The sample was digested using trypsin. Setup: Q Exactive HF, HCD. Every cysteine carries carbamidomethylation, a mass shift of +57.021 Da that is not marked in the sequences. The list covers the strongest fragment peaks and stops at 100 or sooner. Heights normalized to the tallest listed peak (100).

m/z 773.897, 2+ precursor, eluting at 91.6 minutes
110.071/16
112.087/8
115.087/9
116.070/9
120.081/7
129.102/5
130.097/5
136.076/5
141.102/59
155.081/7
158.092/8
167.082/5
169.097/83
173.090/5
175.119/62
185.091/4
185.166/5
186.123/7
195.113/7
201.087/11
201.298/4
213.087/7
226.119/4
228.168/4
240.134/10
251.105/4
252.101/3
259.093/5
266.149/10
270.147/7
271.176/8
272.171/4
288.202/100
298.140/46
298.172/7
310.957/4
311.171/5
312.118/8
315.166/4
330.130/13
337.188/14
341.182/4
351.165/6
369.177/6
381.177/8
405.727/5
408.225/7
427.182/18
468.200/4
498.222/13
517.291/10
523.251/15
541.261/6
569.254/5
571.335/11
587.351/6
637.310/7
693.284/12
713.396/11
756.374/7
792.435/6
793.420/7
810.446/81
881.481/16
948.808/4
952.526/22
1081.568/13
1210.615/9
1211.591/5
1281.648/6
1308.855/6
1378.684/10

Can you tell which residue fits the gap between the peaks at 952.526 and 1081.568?
With a residue mass of 129.043, glutamate (E) matches the gap of 129.042.

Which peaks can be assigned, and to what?
175.12 y(1)+
288.20 y(2)+
713.40 y(7)+
810.45 y(8)+
405.73 y(8)++
881.48 y(9)+
952.53 y(10)+
1081.57 y(11)+
1210.62 y(12)+
1281.65 y(13)+
1378.68 y(14)+
169.10 b(2)+
266.15 b(3)+
337.19 b(4)+
158.09 y(1)-NH3+
271.18 y(2)-NH3+
792.44 y(8)-H2O+
793.42 y(8)-NH3+
141.10 a(2)+
173.09 internal-AE-CO
195.11 internal-PP
201.09 internal-AE
240.13 internal-APA
259.09 internal-EE
298.14 internal-PAE
311.17 internal-PAAA
312.12 internal-AEE-H2O
330.13 internal-AEE
369.18 internal-APAE
408.23 internal-PPAAA
427.18 internal-PAEE
498.22 internal-PAEEA
523.25 internal-PPAAAD
569.25 internal-PAEEAA
112.09 R-NH3 immonium

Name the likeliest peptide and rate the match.
PAPAEEAAPPAAADLR (prob. 99%)

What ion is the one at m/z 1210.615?
The ion observed at m/z 1210.615 is y(12)+. It represents the last 12 residues (EEAAPPAAADLR), charge 1+.

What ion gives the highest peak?
m/z 288.202 represents y(2)+, namely the last 2 residues (LR), charge 1+.

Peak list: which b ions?
b2, b3 and b4.

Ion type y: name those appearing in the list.
y1, y2, y7, y8, y9, y10, y11, y12, y13 and y14.